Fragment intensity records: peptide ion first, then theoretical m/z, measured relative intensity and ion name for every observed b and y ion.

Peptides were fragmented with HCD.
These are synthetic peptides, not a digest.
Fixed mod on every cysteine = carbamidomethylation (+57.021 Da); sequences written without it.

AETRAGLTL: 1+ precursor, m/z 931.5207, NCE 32
#1 201.0870 40 = b_2
#2 233.1496 20 = y_2
#3 302.1347 20 = b_3
#4 458.2358 190 = b_4
#5 529.2729 30 = b_5
#6 586.2944 20 = b_6
#7 630.3933 20 = y_6
#8 699.3784 50 = b_7
#9 731.4410 999 = y_7
#10 800.4261 70 = b_8

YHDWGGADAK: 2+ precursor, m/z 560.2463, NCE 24
#1 147.1128 100 = y_1
#2 218.1499 529 = y_2
#3 301.1295 869 = b_2
#4 333.1768 30 = y_3
#5 416.1565 230 = b_3
#6 451.6750 10 = b_8++
#7 461.2354 30 = y_5
#8 478.7147 749 = y_9++
#9 487.1936 20 = b_9++
#10 518.2569 160 = y_6
#11 602.2358 70 = b_4
#12 659.2573 30 = b_5
#13 704.3362 280 = y_7
#14 716.2787 20 = b_6
#15 787.3158 30 = b_7
#16 819.3632 999 = y_8
#17 902.3428 330 = b_8
#18 956.4221 20 = y_9
#19 973.3799 70 = b_9

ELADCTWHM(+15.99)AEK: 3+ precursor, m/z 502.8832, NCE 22
#1 147.1128 10 = y_1
#2 243.1339 40 = b_2
#3 316.1471 10 = y_5++
#4 409.1867 40 = y_6++
#5 459.7105 110 = y_7++
#6 539.7259 320 = y_8++
#7 597.2393 659 = y_9++
#8 631.2868 20 = y_5
#9 632.7579 999 = y_10++
#10 689.2999 20 = y_11++